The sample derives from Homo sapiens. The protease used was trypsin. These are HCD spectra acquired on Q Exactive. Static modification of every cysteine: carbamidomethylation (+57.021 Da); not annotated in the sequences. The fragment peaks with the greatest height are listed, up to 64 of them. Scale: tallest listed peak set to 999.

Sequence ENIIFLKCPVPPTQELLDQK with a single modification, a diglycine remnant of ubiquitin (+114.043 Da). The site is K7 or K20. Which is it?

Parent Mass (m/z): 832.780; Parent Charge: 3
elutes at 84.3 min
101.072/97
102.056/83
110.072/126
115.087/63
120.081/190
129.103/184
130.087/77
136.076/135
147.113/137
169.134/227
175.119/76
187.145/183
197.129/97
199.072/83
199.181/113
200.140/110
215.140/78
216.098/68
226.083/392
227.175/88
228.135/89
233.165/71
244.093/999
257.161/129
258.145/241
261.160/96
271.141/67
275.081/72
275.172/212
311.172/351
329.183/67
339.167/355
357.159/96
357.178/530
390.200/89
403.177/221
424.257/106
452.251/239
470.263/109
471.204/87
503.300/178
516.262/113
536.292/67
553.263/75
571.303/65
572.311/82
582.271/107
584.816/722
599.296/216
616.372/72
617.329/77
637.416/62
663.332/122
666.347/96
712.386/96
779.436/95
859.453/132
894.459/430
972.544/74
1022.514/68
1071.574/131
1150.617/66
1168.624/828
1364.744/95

K7 carries the modification: ENIIFLK[GG]CPVPPTQELLDQK. Compatible with y2 at 275.172, y10^2 at 584.816 and y10 at 1168.624: K7. Not compatible: K20.

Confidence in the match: 99%
Peak annotations: {"147.113": "y1 +K", "275.172": "y2 +Q", "390.200": "y3 +D", "616.372": "y5 +LL", "1071.574": "y9", "536.292": "y9^2", "1168.624": "y10 +P", "584.816": "y10^2", "1364.744": "y12 +PV", "244.093": "b2 +EN", "357.178": "b3 +I", "470.263": "b4 +I", "617.329": "b5 +F", "129.103": "y1-H2O", "130.087": "y1-NH3", "257.161": "y2-H2O", "258.145": "y2-NH3", "1150.617": "y10-H2O", "226.083": "b2-H2O", "339.167": "b3-H2O", "452.251": "b4-H2O", "102.056": "a1", "216.098": "a2", "329.183": "a3", "169.134": "internal PV-CO", "197.129": "internal PV", "199.181": "internal II-CO", "200.140": "internal NI-CO", "227.175": "internal II", "228.135": "internal NI", "233.165": "internal IF-CO", "261.160": "internal IF", "357.159": "internal CPV", "403.177": "internal K[GG]C", "503.300": "internal FLK[GG]", "516.262": "internal LK[GG]C", "553.263": "internal PPTQE", "599.296": "internal K[GG]CPV", "663.332": "internal FLK[GG]C", "666.347": "internal PPTQEL", "101.072": "immonium Q", "120.081": "immonium F"}